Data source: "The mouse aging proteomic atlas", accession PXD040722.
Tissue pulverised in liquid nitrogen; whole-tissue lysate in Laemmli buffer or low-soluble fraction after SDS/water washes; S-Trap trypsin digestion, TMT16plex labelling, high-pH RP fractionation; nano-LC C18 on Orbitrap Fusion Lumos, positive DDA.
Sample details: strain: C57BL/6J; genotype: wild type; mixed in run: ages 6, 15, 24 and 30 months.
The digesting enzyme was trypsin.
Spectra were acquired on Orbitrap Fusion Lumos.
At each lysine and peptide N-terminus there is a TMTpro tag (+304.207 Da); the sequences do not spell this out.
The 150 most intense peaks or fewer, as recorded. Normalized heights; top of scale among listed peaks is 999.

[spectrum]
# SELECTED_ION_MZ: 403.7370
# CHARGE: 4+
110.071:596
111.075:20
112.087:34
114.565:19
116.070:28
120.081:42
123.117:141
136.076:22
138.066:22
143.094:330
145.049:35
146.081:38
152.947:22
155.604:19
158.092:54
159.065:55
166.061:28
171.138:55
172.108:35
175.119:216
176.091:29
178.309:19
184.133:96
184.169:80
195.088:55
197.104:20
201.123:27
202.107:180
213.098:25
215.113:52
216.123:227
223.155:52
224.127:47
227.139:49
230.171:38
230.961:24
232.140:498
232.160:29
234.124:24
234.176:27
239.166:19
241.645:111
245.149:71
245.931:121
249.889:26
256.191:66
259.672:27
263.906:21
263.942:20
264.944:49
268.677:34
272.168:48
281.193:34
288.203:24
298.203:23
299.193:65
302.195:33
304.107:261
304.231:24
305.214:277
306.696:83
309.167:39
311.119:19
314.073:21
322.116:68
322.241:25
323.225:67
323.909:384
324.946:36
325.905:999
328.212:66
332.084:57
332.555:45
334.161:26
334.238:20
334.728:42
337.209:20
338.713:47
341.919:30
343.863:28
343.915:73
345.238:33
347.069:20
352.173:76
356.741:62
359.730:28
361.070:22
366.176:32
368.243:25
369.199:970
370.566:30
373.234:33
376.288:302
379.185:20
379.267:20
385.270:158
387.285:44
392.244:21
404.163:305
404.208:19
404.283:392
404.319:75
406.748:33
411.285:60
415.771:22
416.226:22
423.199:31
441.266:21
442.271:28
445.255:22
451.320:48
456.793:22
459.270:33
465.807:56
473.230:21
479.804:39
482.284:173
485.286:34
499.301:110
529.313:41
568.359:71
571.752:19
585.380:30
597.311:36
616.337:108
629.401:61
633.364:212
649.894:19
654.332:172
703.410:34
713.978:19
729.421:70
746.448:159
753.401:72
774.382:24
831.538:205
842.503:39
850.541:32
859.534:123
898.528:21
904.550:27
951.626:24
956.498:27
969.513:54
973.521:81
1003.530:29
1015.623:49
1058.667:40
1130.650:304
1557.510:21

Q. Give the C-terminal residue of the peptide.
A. R (arginine).

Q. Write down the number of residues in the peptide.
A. The peptide is 12 residues long.

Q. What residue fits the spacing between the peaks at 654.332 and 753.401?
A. Peak-to-peak difference 99.069; matches valine (V), residue mass 99.068.

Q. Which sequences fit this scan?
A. GRDLLVGDLHGR (high, 99%)

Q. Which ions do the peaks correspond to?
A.
110.071 imm(H)
111.075 imm(H) 13C
112.087 imm(R-17)
158.092 y1-17
175.119 y1
215.113 y2-17
232.140 y2
241.645 y4^2
259.672 b2^2
305.214 whole tag
334.238 a1
352.173 y3-17
366.176 internal DLH
369.199 y3
423.199 internal GDLH
479.804 b6^2
482.284 y4
597.311 y5
616.337 b3-17
633.364 b3
654.332 y6
729.421 b4-17
746.448 b4
753.401 y7
831.538 a5
842.503 b5-17
859.534 b5
1015.623 b7
1130.650 b8

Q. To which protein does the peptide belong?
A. Low-density lipoprotein receptor-related protein 2 (Lrp2, A2ARV4), residues 400 to 411.

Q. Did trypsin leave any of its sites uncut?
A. Cleavage was missed after R2, for a total of 1.